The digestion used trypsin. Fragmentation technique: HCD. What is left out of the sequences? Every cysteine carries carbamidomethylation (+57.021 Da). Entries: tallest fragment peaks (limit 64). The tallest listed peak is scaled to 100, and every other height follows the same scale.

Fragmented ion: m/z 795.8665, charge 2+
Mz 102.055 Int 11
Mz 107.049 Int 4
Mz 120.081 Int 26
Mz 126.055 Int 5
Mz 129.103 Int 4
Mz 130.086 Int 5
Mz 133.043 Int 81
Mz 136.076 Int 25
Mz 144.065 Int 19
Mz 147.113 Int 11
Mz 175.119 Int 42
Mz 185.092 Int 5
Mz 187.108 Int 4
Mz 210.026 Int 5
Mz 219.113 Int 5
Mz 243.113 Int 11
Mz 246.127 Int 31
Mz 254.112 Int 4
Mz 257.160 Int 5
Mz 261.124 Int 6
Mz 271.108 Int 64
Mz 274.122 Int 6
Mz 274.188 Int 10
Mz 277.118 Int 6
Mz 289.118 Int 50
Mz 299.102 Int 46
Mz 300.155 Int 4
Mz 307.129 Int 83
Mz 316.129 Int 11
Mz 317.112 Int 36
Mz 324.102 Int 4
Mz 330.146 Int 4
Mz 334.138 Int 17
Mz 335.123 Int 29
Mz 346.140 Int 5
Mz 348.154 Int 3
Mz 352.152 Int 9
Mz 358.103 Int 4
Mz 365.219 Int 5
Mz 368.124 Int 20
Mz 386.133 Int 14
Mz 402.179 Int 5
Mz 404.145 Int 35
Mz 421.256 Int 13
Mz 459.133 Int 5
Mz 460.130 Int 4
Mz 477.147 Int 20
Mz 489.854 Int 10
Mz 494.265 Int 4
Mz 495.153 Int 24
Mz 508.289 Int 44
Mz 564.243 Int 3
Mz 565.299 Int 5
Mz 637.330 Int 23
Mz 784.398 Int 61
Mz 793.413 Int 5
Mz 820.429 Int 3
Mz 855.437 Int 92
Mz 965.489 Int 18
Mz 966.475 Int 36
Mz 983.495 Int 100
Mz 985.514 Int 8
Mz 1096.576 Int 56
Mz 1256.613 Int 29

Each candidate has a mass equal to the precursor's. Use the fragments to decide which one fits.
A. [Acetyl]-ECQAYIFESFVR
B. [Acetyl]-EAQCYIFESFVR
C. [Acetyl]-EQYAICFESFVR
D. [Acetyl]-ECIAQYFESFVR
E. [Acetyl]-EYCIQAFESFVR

E, sequence [Acetyl]-EYCIQAFESFVR. Matched b and y ion counts: 6 for A, 6 for B, 6 for C, 6 for D and 12 for E.

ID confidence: almost certain
Fragment matches:
y1 175.119
y2 274.188
y3 421.256
y4 508.289
y5 637.330
y6 784.398
y7 855.437
y8 983.495
y9 1096.576
y10 1256.613
b2 335.123
b3 495.153
y2-NH3 257.160
y8-H2O 965.489
y8-NH3 966.475
b2-H2O 317.112
b3-H2O 477.147
a1 144.065
a2 307.129
internal AF 219.113
internal CI-CO 246.127
internal CI 274.122
internal FE 277.118
internal YC 324.102
internal AFE-H2O 330.146
internal AFE 348.154
internal CIQ 402.179
immonium E 102.055
immonium F 120.081
immonium C(cam) 133.043
immonium Y 136.076